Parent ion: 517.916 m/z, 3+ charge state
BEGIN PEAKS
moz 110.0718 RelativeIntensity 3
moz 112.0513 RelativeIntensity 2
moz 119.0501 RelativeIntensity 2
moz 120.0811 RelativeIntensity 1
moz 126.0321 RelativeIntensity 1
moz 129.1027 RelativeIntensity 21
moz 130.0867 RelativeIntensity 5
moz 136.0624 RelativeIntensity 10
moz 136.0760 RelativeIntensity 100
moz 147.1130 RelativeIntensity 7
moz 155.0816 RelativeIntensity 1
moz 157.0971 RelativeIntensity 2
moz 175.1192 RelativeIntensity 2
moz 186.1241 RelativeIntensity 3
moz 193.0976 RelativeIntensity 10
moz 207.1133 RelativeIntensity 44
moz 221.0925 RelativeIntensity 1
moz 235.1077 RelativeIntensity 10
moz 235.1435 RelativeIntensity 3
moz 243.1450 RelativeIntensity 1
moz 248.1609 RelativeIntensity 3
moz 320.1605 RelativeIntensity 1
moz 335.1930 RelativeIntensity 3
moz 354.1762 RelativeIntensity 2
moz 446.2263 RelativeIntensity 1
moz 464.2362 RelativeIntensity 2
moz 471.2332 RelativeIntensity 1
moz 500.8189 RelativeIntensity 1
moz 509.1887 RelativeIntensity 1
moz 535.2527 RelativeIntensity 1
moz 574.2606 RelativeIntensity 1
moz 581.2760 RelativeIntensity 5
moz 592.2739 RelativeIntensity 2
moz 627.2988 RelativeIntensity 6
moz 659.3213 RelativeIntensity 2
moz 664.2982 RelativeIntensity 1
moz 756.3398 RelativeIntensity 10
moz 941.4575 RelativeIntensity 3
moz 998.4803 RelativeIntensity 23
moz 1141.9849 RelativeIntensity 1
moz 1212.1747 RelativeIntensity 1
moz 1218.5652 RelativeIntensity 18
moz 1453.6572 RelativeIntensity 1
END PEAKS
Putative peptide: AYVGYGGKEYESTK
Probability: 99%
Molecular formula: C70H102N16O24
Explained intensity: 89%
Source protein: Uncharacterized protein (A0A913Y0X3)
Residues: 156-169
Species: Exaiptasia diaphana
Precursor neutral mass: 1550.726 Da
Order not fixed by the main ion series: A1-Y2, G7-K8
Ions assigned: y(1)-H2O 129.1027, y(1)-NH3 130.0867, imm Y 136.0760, y(1) 147.1130, int(VG) 157.0971, int(GK) 186.1241, int(GY-CO) 193.0976, a(2) 207.1133, int(GY) 221.0925, b(2) 235.1077, int(GGK) 243.1450, y(2) 248.1609, int(YVG) 320.1605, y(3) 335.1930, y(4)-H2O 446.2263, y(4) 464.2362, y(8)++ 471.2332, int(EYES) 509.1887, y(10)++ 581.2760, y(5) 627.2988, y(12)++ 659.3213, y(6) 756.3398, y(8) 941.4575, y(9) 998.4803, y(11) 1218.5652

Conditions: Sample: Exaiptasia diaphana. Experimental condition: material: whole anemones; extract: TiO2 phosphopeptide enrichment after high pH fractionation. Protease for the digest: trypsin. Peaks come from MaxQuant's processed lists, in which most multiply charged fragments are given as 1+.